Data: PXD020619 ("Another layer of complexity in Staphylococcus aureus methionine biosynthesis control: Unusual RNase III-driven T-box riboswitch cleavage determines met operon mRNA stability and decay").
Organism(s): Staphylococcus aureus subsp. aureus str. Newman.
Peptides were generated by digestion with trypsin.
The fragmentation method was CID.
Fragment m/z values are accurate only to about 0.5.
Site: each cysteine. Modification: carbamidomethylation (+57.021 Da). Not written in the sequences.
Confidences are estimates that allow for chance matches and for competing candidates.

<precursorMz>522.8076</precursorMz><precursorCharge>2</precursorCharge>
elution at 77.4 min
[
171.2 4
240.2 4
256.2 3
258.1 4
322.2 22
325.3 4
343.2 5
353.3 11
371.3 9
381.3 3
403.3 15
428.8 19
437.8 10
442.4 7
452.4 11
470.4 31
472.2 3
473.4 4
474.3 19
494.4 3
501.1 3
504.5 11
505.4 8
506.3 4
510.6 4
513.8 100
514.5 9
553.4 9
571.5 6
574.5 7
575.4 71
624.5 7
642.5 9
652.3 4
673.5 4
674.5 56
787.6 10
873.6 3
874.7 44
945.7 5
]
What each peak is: y2 (256.2); y3 (403.3); y4 (474.3); y5 (575.4); y6 (674.5); y7 (787.6); y8 (874.7); y8²⁺ (437.8); y9 (945.7); y9²⁺ (473.4); b2 (171.2); b3 (258.1); b4 (371.3); b5 (470.4); b6 (571.5); b7 (642.5); y8-H2O²⁺ (428.8); b3-H2O (240.2); b4-H2O (353.3); b5-H2O (452.4); b6-H2O (553.4); b7-H2O (624.5); a4 (343.2); a5 (442.4); precursor-H2O²⁺ (513.8)
Best candidate: VASLVTAFAR[+10.0083]
ID confidence: 0.99
Mods: a heavy SILAC label on R10 | Share of listed intensity explained: 84% | Bonds covered: 8 of 9 | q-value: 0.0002